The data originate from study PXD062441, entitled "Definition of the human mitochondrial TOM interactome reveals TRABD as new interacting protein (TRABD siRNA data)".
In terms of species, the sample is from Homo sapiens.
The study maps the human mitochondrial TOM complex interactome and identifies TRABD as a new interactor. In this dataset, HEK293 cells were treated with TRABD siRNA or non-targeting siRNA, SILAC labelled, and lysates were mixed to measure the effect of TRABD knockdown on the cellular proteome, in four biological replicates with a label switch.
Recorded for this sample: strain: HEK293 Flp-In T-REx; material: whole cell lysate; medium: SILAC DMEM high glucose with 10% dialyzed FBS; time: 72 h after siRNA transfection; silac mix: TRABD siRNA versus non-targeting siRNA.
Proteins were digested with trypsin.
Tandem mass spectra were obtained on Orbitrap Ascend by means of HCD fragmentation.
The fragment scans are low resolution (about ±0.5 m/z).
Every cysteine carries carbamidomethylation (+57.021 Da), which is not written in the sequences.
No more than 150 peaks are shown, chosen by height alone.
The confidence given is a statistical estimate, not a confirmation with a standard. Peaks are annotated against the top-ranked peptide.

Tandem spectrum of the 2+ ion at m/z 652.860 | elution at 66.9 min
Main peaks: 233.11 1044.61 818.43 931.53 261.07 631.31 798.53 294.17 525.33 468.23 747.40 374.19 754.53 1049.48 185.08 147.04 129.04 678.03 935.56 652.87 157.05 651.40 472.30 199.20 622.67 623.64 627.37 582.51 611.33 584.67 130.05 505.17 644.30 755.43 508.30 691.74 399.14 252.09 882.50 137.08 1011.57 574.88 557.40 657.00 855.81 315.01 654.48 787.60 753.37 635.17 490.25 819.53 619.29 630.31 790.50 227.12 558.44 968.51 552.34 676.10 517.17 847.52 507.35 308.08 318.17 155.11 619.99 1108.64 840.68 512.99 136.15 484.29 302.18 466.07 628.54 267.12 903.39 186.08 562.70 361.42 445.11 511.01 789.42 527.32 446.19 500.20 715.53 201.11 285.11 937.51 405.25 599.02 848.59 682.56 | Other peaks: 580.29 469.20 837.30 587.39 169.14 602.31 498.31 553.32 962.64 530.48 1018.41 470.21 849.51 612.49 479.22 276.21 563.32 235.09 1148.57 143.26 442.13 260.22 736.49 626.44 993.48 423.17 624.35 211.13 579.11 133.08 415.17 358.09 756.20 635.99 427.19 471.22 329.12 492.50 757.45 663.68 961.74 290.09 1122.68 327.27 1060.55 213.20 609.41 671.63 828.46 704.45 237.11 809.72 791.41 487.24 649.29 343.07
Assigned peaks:
- y1, 155.11
- y2, 302.18
- y4, 472.30
- y5, 587.39
- y5^2, 294.17
- y6, 747.40
- y7, 818.43
- y8, 931.53
- y9, 1044.61
- b2, 261.07
- b4, 487.24
- a2, 233.11
- a10, 1122.68
- b3 or y6^2, 374.19
- y7 13C, 819.53
Match: FILLACDGLFK(+8)
Estimated confidence: very high
Modified residues: a heavy SILAC label on K11; Molecular formula: C56[13C]6H97N11[15N]2O15S; Calculated monoisotopic mass: 1303.7090 Da; Explained intensity: 25%; Protein match: Integrin-linked kinase-associated serine/threonine phosphatase 2C (ILKAP, Q9H0C8); Protein's organism: Homo sapiens; Neutral mass: 1303.705 Da; Order not shown by the fragments: F1-I2, G8-L9